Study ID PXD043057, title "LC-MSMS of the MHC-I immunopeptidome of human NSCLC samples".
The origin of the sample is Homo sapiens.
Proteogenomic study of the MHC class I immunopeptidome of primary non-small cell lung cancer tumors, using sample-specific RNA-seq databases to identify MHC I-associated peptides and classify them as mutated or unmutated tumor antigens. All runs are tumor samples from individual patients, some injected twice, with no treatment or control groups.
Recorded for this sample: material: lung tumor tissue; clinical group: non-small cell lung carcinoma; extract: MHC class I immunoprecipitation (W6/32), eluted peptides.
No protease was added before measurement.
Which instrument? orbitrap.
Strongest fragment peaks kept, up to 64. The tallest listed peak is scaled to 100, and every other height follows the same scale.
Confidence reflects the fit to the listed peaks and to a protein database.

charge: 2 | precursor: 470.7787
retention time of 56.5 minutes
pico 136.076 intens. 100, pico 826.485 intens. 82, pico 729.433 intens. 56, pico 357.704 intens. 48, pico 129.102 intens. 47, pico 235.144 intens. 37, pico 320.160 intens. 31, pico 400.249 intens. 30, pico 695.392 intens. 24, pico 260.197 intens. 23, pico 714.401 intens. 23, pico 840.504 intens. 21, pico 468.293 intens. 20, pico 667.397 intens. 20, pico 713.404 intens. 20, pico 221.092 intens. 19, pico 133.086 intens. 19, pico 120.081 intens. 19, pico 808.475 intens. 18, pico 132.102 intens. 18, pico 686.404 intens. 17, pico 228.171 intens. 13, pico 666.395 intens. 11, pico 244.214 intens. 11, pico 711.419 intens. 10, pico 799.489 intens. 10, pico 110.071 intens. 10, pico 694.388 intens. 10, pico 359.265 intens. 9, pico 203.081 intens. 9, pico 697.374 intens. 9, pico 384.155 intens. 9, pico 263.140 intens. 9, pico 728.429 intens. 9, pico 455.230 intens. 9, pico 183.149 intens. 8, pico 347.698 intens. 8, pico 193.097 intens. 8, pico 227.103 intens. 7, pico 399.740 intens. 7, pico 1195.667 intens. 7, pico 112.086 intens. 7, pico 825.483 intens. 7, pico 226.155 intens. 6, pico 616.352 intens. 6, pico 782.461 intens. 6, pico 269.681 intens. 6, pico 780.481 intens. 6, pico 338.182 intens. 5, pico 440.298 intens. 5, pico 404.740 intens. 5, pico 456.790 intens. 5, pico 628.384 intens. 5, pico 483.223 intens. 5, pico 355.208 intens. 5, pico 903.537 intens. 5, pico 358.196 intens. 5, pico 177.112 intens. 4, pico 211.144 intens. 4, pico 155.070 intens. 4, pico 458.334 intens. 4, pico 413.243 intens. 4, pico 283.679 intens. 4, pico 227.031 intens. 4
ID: VYGYVVKL, almost certain
Modifications: none
Chemical formula: C47H73N9O11
Calculated monoisotopic mass: 939.5430 Da
From protein: Receptor-type tyrosine-protein phosphatase C (PTPRC, P08575)
Taxon: Homo sapiens
Neutral mass: 939.543 Da
Order not fixed by the main ion series: V1-Y2
Ions assigned: 132.10 is y1+ | 136.08 is imm Y | 235.14 is a2+ | 260.20 is y2+ | 263.14 is b2+ | 320.16 is b3+ | 359.27 is y3+ | 384.16 is YGY internal | 455.23 is a4+ | 458.33 is y4+ | 483.22 is b4+